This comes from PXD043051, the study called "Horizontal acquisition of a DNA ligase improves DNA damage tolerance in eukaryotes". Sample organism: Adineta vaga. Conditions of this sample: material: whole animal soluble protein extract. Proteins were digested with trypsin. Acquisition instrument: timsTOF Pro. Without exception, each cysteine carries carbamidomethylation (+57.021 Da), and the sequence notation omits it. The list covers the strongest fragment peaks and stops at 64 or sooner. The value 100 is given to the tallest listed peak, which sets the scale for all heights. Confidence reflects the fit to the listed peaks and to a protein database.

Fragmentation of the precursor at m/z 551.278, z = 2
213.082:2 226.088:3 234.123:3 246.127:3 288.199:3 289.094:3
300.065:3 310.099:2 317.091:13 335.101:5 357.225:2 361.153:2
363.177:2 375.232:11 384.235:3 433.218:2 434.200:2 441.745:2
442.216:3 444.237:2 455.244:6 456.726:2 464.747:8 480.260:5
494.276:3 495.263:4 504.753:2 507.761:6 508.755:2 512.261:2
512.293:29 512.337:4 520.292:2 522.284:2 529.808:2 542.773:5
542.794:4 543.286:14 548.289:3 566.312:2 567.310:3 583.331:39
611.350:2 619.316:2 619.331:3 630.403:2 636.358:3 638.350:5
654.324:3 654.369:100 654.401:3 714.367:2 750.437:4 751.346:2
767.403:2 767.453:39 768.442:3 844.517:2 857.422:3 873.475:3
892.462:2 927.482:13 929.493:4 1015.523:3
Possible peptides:
  SSCIAAHSLR, 90%
Formula: C44H76N16O15S
Interpreted peaks: 288.199 [y2 +LR]; 375.232 [y3 +S]; 512.293 [y4 +H]; 583.331 [y5 +A]; 654.369 [y6 +A]; 767.453 [y7 +I]; 927.482 [y8 +C]; 507.761 [y9^2 +S]; 335.101 [b3 +SSC]; 357.225 [y3-H2O]; 495.263 [y4-NH3]; 636.358 [y6-H2O]; 455.244 [y8-H2O^2]; 317.091 [b3-H2O]; 361.153 [internal SCI]